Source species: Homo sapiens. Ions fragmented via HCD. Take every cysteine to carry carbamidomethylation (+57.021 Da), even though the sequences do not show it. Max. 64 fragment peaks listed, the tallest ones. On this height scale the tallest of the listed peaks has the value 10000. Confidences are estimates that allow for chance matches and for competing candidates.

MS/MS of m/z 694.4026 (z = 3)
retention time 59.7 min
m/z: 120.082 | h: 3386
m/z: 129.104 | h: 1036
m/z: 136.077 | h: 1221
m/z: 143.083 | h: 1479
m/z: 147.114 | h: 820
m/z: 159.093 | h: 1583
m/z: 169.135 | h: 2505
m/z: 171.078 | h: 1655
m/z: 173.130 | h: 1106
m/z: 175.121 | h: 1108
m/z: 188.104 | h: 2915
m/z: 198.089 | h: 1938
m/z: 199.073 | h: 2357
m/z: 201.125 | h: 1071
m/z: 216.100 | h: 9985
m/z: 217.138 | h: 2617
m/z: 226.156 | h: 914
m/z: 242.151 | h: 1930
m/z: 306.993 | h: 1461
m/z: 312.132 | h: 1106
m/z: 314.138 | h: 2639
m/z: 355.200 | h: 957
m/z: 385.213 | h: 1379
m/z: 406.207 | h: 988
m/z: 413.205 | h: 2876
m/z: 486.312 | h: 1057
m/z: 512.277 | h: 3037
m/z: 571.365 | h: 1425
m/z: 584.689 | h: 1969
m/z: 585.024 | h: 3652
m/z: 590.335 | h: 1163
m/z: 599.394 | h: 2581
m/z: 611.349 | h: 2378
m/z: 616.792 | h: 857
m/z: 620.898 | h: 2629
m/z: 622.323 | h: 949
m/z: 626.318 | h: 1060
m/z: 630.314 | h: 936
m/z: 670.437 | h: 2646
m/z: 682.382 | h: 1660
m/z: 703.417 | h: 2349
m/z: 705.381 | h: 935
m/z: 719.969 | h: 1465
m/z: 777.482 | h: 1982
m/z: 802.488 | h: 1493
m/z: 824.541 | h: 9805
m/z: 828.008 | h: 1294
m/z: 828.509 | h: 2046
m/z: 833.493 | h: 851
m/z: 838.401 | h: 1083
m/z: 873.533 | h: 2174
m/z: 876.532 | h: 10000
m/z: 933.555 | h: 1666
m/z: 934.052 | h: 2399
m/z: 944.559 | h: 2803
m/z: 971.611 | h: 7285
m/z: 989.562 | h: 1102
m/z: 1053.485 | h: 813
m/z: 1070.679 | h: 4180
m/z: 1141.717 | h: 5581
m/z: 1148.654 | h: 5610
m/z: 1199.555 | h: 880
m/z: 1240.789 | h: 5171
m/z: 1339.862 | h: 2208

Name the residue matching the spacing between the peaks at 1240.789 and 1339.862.
The gap equals 99.073 and corresponds to valine (V), which has a residue mass of 99.068.

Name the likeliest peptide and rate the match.
NTNPTDVVVAVFPKPLITR (99%)

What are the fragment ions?
- imm. F, 120.082
- y1, 175.121
- a2, 188.104
- b2-H2O, 198.089
- b2-NH3, 199.073
- b2, 216.100
- int PK, 226.156
- b3-H2O, 312.132
- int PTD, 314.138
- int PTDV, 413.205
- y8²⁺, 486.312
- int PTDVV, 512.277
- y10²⁺, 571.365
- y16³⁺, 584.689
- y16³⁺+i, 585.024
- y5, 599.394
- int PTDVVV, 611.349
- y11²⁺, 620.898
- y12²⁺, 670.437
- y13²⁺, 719.969
- y14²⁺, 777.482
- y7, 824.541
- y15²⁺, 828.008
- y15²⁺+i, 828.509
- y16²⁺, 876.532
- y17²⁺, 933.555
- y17²⁺+i, 934.052
- y8, 971.611
- y9, 1070.679
- y10, 1141.717
- y11, 1240.789
- y12, 1339.862